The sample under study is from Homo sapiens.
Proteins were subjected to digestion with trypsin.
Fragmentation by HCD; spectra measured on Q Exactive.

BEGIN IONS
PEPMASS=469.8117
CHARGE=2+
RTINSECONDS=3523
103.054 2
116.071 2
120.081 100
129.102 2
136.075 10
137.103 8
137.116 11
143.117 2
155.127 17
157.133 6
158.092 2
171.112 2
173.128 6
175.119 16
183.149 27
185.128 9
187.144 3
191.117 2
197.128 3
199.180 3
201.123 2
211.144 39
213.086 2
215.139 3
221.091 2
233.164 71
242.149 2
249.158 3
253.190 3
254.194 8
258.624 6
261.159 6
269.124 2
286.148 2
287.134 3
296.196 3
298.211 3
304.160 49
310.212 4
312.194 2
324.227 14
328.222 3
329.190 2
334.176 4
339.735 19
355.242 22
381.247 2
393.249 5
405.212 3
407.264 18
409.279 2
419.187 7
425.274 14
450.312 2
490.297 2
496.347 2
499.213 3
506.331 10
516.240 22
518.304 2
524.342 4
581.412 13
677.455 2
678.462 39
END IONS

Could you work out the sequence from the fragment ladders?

Precursor neutral mass is 937.609 Da (m/z 469.8117, charge state 2+).

y series | from C-terminus | start H2O + H+ (19.018):
y1 155.127: +136.109 = K(+8.01)
y2 254.194: +99.067 = V
y3 355.242: +101.048 = T
y5 581.412: +226.170 = maybe L/I + L/I
y6 678.462: +97.050 = P
From: last y ion; to: whole peptide (MH+); difference: 260.15 = a gap (could be F + L/I, in either order)

Combined: <260.15>P<226.170>TVK[Label:13C(6)15N(2)]. These steps give only the mass of each gap.

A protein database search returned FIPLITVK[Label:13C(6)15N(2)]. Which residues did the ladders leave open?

The gap of 260.15 is FI, calculated 260.152.
The gap of 226.170 is LI, calculated 226.168.
Peptide mass: 937.609 Da (calculated).

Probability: 98%
Annotation: 120.081 is imm F; 233.164 is a(2)+; 678.462 is y(6)+; 211.144 is int. IP; 183.149 is int. IP-CO; 355.242 is y(3)+; 339.735 is y(6)++; 155.127 is y(1)+; 425.274 is int. PLIT; 324.227 is int. IPL; 581.412 is y(5)+; 137.116 is y(1)-H2O+; 254.194 is y(2)+; 173.128 is int. TV-CO; 261.159 is b(2)+; 524.342 is int. PLITV; 310.212 is int. LIT-H2O; 197.128 is int. IT-H2O; 215.139 is int. IT; 328.222 is int. LIT; 187.144 is int. IT-CO; 450.312 is y(4)-H2O+; 201.123 is int. TV